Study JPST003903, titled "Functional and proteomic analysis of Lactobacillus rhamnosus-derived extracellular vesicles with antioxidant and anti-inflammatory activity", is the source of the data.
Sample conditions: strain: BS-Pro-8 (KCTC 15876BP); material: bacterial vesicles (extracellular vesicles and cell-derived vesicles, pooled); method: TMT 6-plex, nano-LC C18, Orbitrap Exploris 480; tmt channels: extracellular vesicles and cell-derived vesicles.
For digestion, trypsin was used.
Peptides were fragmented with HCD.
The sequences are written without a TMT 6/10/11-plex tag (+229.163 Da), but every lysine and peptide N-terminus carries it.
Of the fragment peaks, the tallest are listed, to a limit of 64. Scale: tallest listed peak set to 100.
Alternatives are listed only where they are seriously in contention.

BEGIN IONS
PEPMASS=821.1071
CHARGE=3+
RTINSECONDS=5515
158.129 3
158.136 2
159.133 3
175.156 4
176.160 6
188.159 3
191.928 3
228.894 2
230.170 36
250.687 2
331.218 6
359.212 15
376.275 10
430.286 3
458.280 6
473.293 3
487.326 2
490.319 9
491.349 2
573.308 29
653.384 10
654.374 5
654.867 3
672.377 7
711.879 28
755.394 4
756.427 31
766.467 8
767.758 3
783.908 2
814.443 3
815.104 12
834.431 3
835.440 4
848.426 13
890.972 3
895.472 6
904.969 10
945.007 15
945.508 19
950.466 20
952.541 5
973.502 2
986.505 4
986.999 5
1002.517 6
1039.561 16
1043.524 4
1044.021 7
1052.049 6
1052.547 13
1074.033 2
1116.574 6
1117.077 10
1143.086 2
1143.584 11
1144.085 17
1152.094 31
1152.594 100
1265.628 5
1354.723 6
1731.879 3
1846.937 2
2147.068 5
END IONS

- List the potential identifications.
  EVDVYDKDSGELYNK - 99%

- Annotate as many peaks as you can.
  230.170 is intact tag, 756.427 is y9++, 573.308 is b3+, 711.879 is b8++, 950.466 is b6+, 945.508 is y12++ M+1, 1039.561 is y7+, 359.212 is b1+, 945.007 is y12++, 1052.547 is y14++ M+1, 848.426 is b11++, 815.104 is precursor-H2O+++, 653.384 is y3+, 376.275 is y1+, 904.969 is b12++, 490.319 is y2+, 766.467 is y4+, 672.377 is b4+, 1044.021 is b14++ M+1, 1002.517 is y13++, 895.472 is y11++, 1052.049 is y14++, 458.280 is b2+, 331.218 is a1+, 986.999 is b13++ M+1, 1043.524 is b14++, 835.440 is b5+, 986.505 is b13++, 755.394 is b9++, 473.293 is y2-NH3+, 430.286 is a2+, 783.908 is b10++

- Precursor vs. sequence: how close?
  Calculated m/z 821.1070 implies an error of +0.1 ppm.

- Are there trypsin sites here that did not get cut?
  The count is 1, after K7.